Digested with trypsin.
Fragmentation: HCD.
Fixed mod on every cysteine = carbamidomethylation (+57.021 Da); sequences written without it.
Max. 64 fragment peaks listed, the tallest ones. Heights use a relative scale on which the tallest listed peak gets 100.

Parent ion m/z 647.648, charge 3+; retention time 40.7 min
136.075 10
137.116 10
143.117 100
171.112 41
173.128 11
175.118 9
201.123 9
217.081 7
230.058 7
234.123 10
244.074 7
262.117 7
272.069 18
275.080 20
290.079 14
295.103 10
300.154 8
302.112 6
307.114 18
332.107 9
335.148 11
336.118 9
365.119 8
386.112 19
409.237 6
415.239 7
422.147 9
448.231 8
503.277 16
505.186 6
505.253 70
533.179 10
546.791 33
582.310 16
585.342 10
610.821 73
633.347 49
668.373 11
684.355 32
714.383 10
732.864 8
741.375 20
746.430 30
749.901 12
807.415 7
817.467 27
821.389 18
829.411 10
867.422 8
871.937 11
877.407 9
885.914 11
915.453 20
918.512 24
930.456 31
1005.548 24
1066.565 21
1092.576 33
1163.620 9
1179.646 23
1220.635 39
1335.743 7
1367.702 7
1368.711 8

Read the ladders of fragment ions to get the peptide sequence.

Converting the precursor at m/z 647.648 (3+) to neutral mass gives 1939.922 Da.

y-ion ladder, read starting at the C-terminus, from H2O plus a proton (19.018):
y1 175.118: +156.100 = R
y2 335.148: +160.030 = C(+57.02)
y3 448.231: +113.083 = L/I
y4 505.253: +57.022 = G
y5 633.347: +128.094 = K
y6 746.430: +113.083 = L/I
y7 817.467: +71.037 = A
y8 918.512: +101.045 = T
y9 1005.548: +87.036 = S
y10 1092.576: +87.028 = S
y11 1163.620: +71.044 = A
y12 1220.635: +57.015 = G
y13 1367.702: +147.067 = F
MH+ - last y ion: 573.23 = a stretch that the mass alone does not identify

The b series goes from the N-terminus, and its starting value is a proton (1.007):
b2 171.112: +170.105 = possibly A + V, or G + L/I (order not shown)
b3 300.154: +129.042 = E

Between the cleavages of b 300.154 and y 1367.702, by the precursor mass: 274.08 = possibly C(+57.02) + N (order not shown)

Partial sequence: <gap 170.105>E<gap 274.08>FGASSTALKGLCR. L stands for leucine or isoleucine, which have the same mass.

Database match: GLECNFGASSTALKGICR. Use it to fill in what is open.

- GL: calculated 170.106, observed 170.105
- C[Carbamidomethyl]N: calculated 274.074, observed 274.08
Calculated mass 1939.924 Da; observed 1939.922 Da.

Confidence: 0.99
Identified fragments:
a2+	143.117
y12++	610.821
y4+	505.253
y5+	633.347
b2+	171.112
y12+	1220.635
y10++	546.791
y10+	1092.576
y13++	684.355
y6+	746.430
y7+	817.467
y9+	1005.548
y8+	918.512
int(CN)	275.080
y14++	741.375
int(EC-H2O)	272.069
y15++	821.389
y9++	503.277
y11++	582.310
int(EC)	290.079
y2+	335.148
y16++	885.914
int(NF-CO)	234.123
y1+	175.118
y11+	1163.620
int(CNF)	422.147
y13+ 13C	1368.711
b3+	300.154
y3+	448.231
y14-NH3++	732.864
y13+	1367.702
int(NF)	262.117
y7++	409.237